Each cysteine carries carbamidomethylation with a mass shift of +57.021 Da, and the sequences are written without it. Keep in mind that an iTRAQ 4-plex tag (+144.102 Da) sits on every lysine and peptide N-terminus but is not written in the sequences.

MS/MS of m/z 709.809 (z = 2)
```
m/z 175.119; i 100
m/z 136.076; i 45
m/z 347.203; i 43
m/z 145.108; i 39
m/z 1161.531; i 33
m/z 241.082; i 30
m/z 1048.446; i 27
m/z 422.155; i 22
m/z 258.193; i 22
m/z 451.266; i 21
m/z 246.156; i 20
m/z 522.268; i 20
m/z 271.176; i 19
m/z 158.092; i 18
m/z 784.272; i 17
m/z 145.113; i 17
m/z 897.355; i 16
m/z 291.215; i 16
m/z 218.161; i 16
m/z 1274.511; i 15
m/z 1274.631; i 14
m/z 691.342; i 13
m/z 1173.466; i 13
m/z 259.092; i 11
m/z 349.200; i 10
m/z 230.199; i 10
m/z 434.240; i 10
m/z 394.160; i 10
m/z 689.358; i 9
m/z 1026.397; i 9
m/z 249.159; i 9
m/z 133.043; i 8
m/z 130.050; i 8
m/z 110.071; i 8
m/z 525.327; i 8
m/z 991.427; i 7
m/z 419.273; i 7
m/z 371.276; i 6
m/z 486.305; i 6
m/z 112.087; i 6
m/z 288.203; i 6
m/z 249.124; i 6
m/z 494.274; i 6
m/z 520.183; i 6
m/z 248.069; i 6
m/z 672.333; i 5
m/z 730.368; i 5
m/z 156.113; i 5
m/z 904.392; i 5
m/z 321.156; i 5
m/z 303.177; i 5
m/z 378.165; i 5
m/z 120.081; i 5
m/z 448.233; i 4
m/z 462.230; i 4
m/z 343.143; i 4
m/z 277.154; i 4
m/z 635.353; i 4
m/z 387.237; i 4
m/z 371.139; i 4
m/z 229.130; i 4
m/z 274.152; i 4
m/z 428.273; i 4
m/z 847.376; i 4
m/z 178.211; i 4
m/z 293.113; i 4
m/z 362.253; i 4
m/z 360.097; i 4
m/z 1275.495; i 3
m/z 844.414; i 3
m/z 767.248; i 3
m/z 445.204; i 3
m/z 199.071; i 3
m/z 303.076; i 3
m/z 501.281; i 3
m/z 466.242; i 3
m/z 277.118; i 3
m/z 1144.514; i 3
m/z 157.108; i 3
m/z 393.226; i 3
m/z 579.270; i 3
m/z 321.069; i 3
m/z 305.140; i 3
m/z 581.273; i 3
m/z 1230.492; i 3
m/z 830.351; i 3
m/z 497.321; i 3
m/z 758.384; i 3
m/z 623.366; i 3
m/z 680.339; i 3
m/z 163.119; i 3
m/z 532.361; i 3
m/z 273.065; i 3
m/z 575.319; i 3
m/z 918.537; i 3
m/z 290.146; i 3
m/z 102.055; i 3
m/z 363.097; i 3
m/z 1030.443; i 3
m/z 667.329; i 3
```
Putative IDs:
1. TFEISCCSDR (confidence 99%)
PTMs: only the fixed ones | Molecular formula: C54[13C]3H91N16[15N]O21S2 | Matched intensity: 33% | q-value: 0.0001
Annotated peaks:
  102.055 imm(E)
  112.087 imm(R-NH3)
  120.081 imm(F)
  133.043 imm(C(cam))
  145.108 intact tag
  157.108 y1-H2O
  158.092 y1-NH3
  175.119 y1
  218.161 a1
  246.156 b1
  290.146 y2
  363.097 int. CSD
  393.226 b2
  494.274 a3
  520.183 y4-NH3
  522.268 b3
  635.353 b4
  767.248 y6-NH3
  784.272 y6
  897.355 y7
  1026.397 y8
  1173.466 y9

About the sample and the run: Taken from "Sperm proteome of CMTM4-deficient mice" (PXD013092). Sampled organism(s): Mus musculus. Digestion of the proteins employed trypsin. The instrument used was Q Exactive.